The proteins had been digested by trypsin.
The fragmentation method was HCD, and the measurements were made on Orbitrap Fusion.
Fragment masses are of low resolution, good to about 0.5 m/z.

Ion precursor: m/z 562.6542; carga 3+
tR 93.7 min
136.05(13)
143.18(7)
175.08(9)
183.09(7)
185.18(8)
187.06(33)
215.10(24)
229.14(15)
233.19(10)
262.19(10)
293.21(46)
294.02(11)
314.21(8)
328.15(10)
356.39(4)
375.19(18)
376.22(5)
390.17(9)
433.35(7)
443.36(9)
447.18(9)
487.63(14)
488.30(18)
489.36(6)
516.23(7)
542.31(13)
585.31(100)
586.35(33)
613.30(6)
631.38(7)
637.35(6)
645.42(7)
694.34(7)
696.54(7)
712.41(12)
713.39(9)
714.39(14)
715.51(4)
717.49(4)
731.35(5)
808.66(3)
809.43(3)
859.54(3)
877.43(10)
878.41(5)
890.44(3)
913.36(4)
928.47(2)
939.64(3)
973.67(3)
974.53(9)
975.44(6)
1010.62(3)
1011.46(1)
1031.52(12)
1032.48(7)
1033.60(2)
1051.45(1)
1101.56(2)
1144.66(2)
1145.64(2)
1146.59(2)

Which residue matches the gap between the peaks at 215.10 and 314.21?
Delta = 99.11; match: valine (V) (residue mass 99.07).

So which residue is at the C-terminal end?
It is arginine (R).

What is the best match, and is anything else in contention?
TLVEVLGPYEPLLSR [0.99]

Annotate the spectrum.
y1 175.08; y2 262.19; y3 375.19; y4 488.30; y5 585.31; y5²⁺ 293.21; y6 714.39; y7 877.43; y8 974.53; y8²⁺ 487.63; y9 1031.52; y9²⁺ 516.23; y10 1144.66; b2 215.10; b3 314.21; b4 443.36; b5 542.31; b6²⁺ 328.15; b7 712.41; b8 809.43; b10 1101.56; y11-H2O²⁺ 613.30; b6-H2O 637.35; a2 187.06; Y immonium 136.05; y3 M+1 376.22; y4 M+1 489.36; y5 M+1 586.35; y6 M+1 715.51; y7 M+1 878.41; y8 M+1 975.44; y9 M+1 1032.48; y10 M+1 1145.64